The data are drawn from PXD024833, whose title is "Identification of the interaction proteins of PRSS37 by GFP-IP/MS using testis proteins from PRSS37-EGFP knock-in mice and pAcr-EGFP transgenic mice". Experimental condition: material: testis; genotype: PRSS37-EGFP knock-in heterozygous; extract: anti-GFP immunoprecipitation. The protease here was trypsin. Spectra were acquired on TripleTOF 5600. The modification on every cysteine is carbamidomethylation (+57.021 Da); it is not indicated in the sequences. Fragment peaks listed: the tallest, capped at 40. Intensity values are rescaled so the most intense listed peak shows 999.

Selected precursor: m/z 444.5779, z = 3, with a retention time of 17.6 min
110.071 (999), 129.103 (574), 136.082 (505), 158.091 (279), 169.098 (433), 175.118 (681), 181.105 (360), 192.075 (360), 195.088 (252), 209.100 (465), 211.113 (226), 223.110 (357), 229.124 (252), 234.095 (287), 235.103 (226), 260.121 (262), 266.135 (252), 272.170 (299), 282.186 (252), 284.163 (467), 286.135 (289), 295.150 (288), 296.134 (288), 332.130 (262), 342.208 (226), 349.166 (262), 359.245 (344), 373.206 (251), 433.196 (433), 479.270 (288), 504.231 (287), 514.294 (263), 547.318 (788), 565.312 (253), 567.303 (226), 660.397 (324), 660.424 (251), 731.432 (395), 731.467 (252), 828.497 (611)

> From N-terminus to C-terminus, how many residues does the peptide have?
It contains 13 residues.

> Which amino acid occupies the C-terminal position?
The residue is arginine (R).

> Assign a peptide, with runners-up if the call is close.
AHGTHPAISTLAR
Probability: 0.99
Lower-ranked matches: none

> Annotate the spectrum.
110.07 = immonium H | 547.32 = y5 | 175.12 = y1 | 828.50 = y8 | 209.10 = b2 | 433.20 = internal-HGTH | 169.10 = internal-PA | 731.43 = y7 | 181.11 = a2 | 359.25 = y3 | 660.40 = y6 | 296.13 = internal-HGT | 504.23 = b5 | 158.09 = y1-NH3 | 349.17 = b4-H2O | 195.09 = internal-HG | 373.21 = internal-AIST | 342.21 = y3-NH3

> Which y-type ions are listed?
y1, y3, y5, y6, y7 and y8.

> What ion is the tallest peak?
m/z: 110.071 | Ion: immonium H | Description: the immonium ion of histidine